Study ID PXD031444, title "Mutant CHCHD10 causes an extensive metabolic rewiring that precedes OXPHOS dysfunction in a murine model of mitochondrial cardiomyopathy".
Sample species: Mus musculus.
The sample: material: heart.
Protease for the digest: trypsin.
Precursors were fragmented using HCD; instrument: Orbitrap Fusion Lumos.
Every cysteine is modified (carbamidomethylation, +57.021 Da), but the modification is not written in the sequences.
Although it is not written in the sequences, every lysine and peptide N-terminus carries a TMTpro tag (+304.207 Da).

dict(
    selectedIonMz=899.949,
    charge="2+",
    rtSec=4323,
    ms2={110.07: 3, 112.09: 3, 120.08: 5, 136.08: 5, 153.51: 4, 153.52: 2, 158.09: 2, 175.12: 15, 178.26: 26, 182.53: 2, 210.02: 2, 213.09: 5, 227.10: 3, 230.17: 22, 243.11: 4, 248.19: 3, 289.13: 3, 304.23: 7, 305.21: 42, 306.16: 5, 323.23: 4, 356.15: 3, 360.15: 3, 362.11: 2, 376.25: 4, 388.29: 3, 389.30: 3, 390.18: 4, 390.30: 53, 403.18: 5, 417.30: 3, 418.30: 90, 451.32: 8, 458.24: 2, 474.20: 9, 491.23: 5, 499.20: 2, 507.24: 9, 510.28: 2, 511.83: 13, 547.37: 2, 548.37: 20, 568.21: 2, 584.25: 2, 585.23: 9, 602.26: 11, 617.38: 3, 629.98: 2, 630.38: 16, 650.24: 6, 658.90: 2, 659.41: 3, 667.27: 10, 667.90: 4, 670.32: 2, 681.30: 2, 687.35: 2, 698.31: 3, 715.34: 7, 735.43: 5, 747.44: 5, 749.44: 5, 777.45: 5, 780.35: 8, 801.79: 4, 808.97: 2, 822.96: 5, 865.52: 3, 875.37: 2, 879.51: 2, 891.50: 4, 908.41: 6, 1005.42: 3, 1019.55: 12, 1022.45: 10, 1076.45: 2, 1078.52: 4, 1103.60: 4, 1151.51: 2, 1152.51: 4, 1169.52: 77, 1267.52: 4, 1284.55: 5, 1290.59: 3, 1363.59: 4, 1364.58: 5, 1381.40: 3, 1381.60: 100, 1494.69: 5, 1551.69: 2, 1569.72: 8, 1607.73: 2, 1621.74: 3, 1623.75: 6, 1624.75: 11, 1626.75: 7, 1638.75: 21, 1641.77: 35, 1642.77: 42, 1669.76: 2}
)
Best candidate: LPDFNQICSNMR (confidence 99%)
Monoisotopic mass: 1797.8827 Da
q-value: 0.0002
Protein: Mitochondrial-processing peptidase subunit beta (Pmpcb, Q9CXT8)
Residues: 474-485
Species: Mus musculus
Measured neutral mass: 1797.883 Da
Residues the ladder does not order: S9-N10
Ion assignments:
- immonium R-NH3, 112.09
- immonium F, 120.08
- y1-NH3, 158.09
- y1, 175.12
- internal-PD, 213.09
- internal-NQ, 243.11
- y2-NH3, 289.13
- intact tag, 305.21
- y2, 306.16
- internal-PDF, 360.15
- internal-CSN, 362.11
- internal-FNQ, 390.18
- a1, 390.30
- y3-NH3, 403.18
- b1, 418.30
- internal-PDFN, 474.20
- y4, 507.24
- internal-PDFNQ, 602.26
- b3, 630.38
- y5-NH3, 650.24
- y5, 667.27
- internal-PDFNQI, 715.34
- b4, 777.45
- y6, 780.35
- b5, 891.50
- y7, 908.41
- y8-NH3, 1005.42
- b6, 1019.55
- y8, 1022.45
- y9-H2O, 1151.51
- y9-NH3, 1152.51
- y9, 1169.52
- y10-NH3, 1267.52
- y10, 1284.55
- y11-H2O, 1363.59
- y11-NH3, 1364.58
- y11, 1381.60